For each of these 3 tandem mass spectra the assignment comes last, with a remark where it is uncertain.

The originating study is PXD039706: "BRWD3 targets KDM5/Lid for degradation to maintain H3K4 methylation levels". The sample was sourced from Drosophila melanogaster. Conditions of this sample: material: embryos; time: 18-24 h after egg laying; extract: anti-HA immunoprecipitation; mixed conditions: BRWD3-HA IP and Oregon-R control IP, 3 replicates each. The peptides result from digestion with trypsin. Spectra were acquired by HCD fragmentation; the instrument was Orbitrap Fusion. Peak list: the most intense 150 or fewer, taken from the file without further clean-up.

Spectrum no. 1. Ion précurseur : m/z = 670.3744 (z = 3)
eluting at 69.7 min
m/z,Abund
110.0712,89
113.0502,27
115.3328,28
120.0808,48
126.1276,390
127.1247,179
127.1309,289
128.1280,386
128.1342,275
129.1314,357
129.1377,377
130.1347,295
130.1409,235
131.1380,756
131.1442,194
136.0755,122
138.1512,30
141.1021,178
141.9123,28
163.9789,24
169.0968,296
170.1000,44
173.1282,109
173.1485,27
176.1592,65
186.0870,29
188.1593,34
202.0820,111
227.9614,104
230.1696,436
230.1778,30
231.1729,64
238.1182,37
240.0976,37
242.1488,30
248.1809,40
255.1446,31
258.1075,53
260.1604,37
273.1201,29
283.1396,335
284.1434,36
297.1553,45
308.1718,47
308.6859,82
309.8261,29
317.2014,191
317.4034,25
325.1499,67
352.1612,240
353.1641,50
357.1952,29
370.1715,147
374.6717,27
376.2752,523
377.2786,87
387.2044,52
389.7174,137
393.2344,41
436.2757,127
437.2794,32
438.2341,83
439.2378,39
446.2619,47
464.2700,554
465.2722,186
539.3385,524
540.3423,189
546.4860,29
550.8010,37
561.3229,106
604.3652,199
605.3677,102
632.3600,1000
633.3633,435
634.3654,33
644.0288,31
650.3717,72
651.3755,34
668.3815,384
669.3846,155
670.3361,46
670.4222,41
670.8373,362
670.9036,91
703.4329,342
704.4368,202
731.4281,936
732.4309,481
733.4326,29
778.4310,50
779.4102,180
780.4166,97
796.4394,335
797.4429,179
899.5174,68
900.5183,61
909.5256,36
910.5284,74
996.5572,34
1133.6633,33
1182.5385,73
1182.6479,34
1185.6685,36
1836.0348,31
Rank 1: (tmt)-SFPAVPANSLQQ(deam)YK(tmt)
Confidence in the match: very strong, 99%
Modified residues: a TMT 6/10/11-plex tag on the N-terminus, deamidation on Q12 and a TMT 6/10/11-plex tag on K14
Calculated monoisotopic mass: 2008.1035 Da
Bond coverage: 12 of 13
Protein's organism: Drosophila melanogaster
Marked peaks: imm(F) 120.0808, reporter 126.1276, reporter 127.1247, reporter 127.1309, reporter 128.1280, reporter 128.1342, reporter 129.1314, reporter 129.1377, reporter 130.1347, reporter 130.1409, reporter 131.1380, reporter 131.1442, imm(Y) 136.0755, internal PA-CO 141.1021, internal PA 169.0968, internal PA 13C 170.1000, internal AN 186.0870, internal NS 202.0820, intact tag 230.1696, intact tag 13C 231.1729, internal LQ 242.1488, internal QQ(deam) 258.1075, internal ANS 273.1201, internal PAN 283.1396, internal PAN 13C 284.1434, b1 317.2014, internal PANS 370.1715, y1 376.2752, y1 13C 377.2786, a2 436.2757, a2 13C 437.2794, b2-H2O 446.2619, b2 464.2700, b2 13C 465.2722, y2 539.3385, y2 13C 540.3423, b3 561.3229, a4 604.3652, a4 13C 605.3677, b4 632.3600, b4 13C 633.3633, b4 13C2 634.3654, y3-H2O 650.3717, y3-H2O 13C 651.3755, y3 668.3815, y3 13C 669.3846, a5 703.4329, a5 13C 704.4368, b5 731.4281, b5 13C 732.4309, b5 13C2 733.4326, y4-H2O 778.4310, y4-NH3 779.4102, y4-NH3 13C 780.4166, y4 796.4394, y4 13C 797.4429, b7 899.5174, b7 13C 900.5183, y5 909.5256, y6 996.5572

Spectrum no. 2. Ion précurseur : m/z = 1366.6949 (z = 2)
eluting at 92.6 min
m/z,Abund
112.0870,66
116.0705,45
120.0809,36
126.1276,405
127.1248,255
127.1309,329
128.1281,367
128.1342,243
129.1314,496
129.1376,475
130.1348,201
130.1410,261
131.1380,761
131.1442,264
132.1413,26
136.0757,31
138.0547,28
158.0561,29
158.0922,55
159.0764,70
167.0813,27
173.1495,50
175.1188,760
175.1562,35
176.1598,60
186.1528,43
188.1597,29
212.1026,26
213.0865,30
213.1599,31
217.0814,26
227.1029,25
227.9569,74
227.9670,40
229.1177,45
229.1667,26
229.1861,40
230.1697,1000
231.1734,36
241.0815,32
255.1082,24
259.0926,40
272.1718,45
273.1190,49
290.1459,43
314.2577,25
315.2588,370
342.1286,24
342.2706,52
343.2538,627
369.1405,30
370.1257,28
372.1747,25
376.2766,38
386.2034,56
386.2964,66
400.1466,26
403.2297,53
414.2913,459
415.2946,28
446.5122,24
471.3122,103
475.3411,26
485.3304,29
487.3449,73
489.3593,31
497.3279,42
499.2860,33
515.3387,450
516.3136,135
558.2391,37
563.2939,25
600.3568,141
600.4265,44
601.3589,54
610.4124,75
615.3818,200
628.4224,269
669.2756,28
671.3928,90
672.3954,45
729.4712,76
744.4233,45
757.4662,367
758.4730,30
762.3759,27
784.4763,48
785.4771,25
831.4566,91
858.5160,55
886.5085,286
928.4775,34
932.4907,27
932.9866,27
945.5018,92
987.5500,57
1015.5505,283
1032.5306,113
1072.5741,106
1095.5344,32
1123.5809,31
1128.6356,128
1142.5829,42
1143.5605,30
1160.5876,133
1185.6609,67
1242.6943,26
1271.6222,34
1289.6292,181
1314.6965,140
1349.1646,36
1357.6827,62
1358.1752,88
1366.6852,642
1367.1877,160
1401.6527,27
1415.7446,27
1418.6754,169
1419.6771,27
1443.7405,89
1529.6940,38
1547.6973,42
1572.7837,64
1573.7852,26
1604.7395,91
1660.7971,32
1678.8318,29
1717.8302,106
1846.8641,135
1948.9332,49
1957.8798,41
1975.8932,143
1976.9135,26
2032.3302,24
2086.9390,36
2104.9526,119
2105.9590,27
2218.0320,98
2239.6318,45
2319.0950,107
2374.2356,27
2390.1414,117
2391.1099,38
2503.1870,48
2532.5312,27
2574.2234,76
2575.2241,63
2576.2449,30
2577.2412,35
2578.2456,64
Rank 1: (tmt)-IATLEEELE(cam)EEQSNSEVLLDR
Confidence in the match: weak, 40%
Also possible: something else - weak, 60%
Marked peaks: imm(R-NH3) 112.0870, reporter 126.1276, reporter 127.1248, reporter 127.1309, reporter 128.1281, reporter 128.1342, reporter 129.1314, reporter 129.1376, reporter 130.1348, reporter 130.1410, reporter 131.1380, reporter 131.1442, reporter 13C 132.1413, y1-NH3 158.0922, y1 175.1188, internal VL 213.1599, internal SE 217.0814, internal EV 229.1177, intact tag 230.1697, intact tag 13C 231.1734, internal EE-H2O 241.0815, internal EE 259.0926, y2-NH3 273.1190, y2 290.1459, a1 315.2588, b1 343.2538, internal LEE 372.1747, y3-NH3 386.2034, a2 386.2964, y3 403.2297, b2 414.2913, b2 13C 415.2946, a3 487.3449, b3-H2O 497.3279, y4-NH3 499.2860, b3 515.3387, y4 516.3136, internal EELE(cam) 558.2391, a4 600.4265, b4-H2O 610.4124, y5 615.3818, b4 628.4224, a5 729.4712, y6 744.4233, b5 757.4662, b5 13C 758.4730, y7 831.4566, a6 858.5160, b6 886.5085, y8-NH3 928.4775, y8 945.5018, a7 987.5500, b7 1015.5505, y9 1032.5306, b8 1128.6356, y10-H2O 1142.5829, y10-NH3 1143.5605, y10 1160.5876, y11-H2O 1271.6222, y11 1289.6292, b9 1314.6965, prec-H2O++ 1357.6827, prec-H2O++ 13C 1358.1752, prec++ 1366.6852, prec++ 13C 1367.1877, y12-NH3 1401.6527, a10 1415.7446, y12 1418.6754, y12 13C 1419.6771, b10 1443.7405, b11 1572.7837, b11 13C 1573.7852, y13 1604.7395, y14 1717.8302, y15 1846.8641, y16 1975.8932, y17-H2O 2086.9390, y17 2104.9526, y17 13C 2105.9590, y18 2218.0320, y19 2319.0950

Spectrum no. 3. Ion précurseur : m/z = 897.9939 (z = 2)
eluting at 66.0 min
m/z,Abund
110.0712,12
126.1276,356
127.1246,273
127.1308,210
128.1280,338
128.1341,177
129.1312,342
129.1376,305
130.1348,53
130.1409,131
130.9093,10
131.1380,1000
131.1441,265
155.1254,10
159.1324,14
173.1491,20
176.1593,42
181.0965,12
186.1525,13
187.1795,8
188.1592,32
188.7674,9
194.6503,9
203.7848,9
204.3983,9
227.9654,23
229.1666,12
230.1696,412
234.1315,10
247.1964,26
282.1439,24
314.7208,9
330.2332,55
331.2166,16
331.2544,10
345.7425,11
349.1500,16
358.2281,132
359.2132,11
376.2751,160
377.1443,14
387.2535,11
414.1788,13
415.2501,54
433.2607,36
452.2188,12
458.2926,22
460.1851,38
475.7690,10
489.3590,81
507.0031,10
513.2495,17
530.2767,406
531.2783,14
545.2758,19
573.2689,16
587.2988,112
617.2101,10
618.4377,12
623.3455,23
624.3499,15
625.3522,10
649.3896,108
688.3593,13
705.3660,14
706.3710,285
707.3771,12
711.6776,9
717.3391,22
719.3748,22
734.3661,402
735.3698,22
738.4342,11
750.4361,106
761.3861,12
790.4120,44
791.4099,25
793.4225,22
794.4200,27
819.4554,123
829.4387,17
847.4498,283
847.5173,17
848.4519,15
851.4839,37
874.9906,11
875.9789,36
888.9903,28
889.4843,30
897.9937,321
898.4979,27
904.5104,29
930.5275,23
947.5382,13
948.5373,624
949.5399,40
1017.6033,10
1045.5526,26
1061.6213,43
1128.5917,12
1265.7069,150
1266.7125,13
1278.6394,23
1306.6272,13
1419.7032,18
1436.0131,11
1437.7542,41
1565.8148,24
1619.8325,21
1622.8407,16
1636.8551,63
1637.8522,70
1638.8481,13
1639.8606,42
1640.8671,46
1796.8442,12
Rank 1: (tmt)-QGN(deam)GFIPTTC(cam)LK(tmt)
Confidence in the match: very strong, 99%
Modified residues: a TMT 6/10/11-plex tag on the N-terminus, deamidation on N3, carbamidomethylation on C10 and a TMT 6/10/11-plex tag on K12
Calculated monoisotopic mass: 1793.9752 Da
Bond coverage: 11 of 11
Protein's organism: Drosophila melanogaster
Marked peaks: reporter 126.1276, reporter 127.1246, reporter 127.1308, reporter 128.1280, reporter 128.1341, reporter 129.1312, reporter 129.1376, reporter 130.1348, reporter 130.1409, reporter 131.1380, reporter 131.1441, intact tag 230.1696, a1 330.2332, b1 358.2281, y1 376.2751, internal GN(deam)GF 377.1443, a2 387.2535, b2 415.2501, internal PTTC(cam) 460.1851, y2 489.3590, b3-NH3 513.2495, b3 530.2767, b3 13C 531.2783, internal PTTC(cam)L 573.2689, b4 587.2988, y3 649.3896, a5 706.3710, a5 13C 707.3771, b5-NH3 717.3391, b5 734.3661, b5 13C 735.3698, y4 750.4361, a6 819.4554, b6-H2O 829.4387, b6 847.4498, b6 13C 848.4519, y5 851.4839, prec-H2O++ 888.9903, prec-H2O++ 13C 889.4843, prec++ 897.9937, prec++ 13C 898.4979, y6-H2O 930.5275, y6 948.5373, y6 13C 949.5399, b8 1045.5526, y7 1061.6213, b9-H2O 1128.5917, y9 1265.7069, y9 13C 1266.7125, a10 1278.6394, b10 1306.6272, b11 1419.7032, y11 1437.7542